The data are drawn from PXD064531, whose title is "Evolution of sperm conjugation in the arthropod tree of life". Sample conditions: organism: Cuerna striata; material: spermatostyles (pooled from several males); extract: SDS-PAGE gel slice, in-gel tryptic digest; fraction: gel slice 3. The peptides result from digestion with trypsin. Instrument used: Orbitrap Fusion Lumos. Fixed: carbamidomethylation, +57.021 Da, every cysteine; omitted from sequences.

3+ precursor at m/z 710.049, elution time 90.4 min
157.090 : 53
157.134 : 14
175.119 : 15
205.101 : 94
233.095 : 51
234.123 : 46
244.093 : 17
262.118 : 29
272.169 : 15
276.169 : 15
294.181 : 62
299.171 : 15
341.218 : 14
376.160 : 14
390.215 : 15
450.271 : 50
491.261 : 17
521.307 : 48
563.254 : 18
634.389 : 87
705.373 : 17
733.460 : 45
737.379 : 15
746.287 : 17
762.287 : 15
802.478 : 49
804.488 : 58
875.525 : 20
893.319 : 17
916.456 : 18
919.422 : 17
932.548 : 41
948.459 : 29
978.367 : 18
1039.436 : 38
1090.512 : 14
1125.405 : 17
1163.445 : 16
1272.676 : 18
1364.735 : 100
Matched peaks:
390.22	y3
491.26	y4
802.48	y7
1364.74	y12
262.12	b2
376.16	b3
1090.51	b9
234.12	a2
563.25	internal PNDHV
Hits:
#1 NFNFIKPNDHVVIVTGWK | 0.90
Elemental formula: C101H150N26O25
Monoisotopic mass: 2127.1265 Da
Matched intensity: 24%
Cleavages seen: 7 of 17
From protein: Pyruvate kinase C-terminal domain-containing protein (g.25097, A0A1B6ENR2)
Position in protein: 107-124
Measured neutral mass: 2127.125 Da
Stretches of unproven order: N1-F2, F4-K6, P7-D9, H10-V11, V12-V14, G16-K18
Probably co-isolated: TMMYQHADM(ox)AGAAVIAGVFK, 3+, precursor 710.01. Ions: b2 233.10, y2 294.18, y4 450.27, y5 521.31, y6 634.39, y7 733.46